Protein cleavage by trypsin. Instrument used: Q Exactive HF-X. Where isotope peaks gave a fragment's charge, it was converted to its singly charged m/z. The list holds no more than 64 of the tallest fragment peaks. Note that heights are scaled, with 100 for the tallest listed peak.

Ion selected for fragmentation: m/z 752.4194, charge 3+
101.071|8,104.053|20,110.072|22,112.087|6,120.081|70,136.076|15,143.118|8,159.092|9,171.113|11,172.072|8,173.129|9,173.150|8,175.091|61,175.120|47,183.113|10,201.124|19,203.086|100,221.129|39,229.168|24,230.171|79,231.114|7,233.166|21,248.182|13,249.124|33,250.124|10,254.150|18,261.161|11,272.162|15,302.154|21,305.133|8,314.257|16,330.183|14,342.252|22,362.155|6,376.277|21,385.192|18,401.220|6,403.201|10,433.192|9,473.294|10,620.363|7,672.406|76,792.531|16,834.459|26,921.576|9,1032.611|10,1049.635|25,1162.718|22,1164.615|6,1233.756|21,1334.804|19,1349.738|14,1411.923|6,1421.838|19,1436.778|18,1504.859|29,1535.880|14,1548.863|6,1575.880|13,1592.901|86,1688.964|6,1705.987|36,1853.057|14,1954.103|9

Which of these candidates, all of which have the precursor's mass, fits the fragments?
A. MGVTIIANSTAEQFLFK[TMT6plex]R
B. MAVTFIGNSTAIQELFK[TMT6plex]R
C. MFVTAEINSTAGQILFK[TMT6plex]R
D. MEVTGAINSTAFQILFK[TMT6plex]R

Choice B, MAVTFIGNSTAIQELFK[TMT6plex]R. Matching the b and y ions to the spectrum gives 2 for A, 16 for B, 3 for C and 2 for D.

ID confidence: firm
Peaks accounted for: 101.071 (Imm-Q); 104.053 (Imm-M); 112.087 (Imm-R-NH3); 120.081 (Imm-F); 143.118 (internal-AV-CO); 171.113 (internal-AV); 172.072 (internal-GN); 173.129 (internal-VT-CO); 175.091 (a2); 175.120 (y1); 183.113 (internal-VT-H2O); 201.124 (internal-VT); 203.086 (b2); 221.129 (internal-TF-CO); 230.171 (cleaved tag); 231.114 (internal-TF-H2O); 233.166 (internal-FI-CO); 249.124 (internal-TF); 254.150 (internal-AVT-H2O); 261.161 (internal-FI); 272.162 (internal-AVT); 302.154 (b3); 385.192 (b4-H2O); 403.201 (b4); 792.531 (y4); 921.576 (y5); 1032.611 (y6-NH3); 1049.635 (y6); 1162.718 (y7); 1233.756 (y8); 1334.804 (y9); 1421.838 (y10); 1535.880 (y11); 1575.880 (y12-NH3); 1592.901 (y12); 1688.964 (y13-NH3); 1705.987 (y13); 1853.057 (y14); 1954.103 (y15)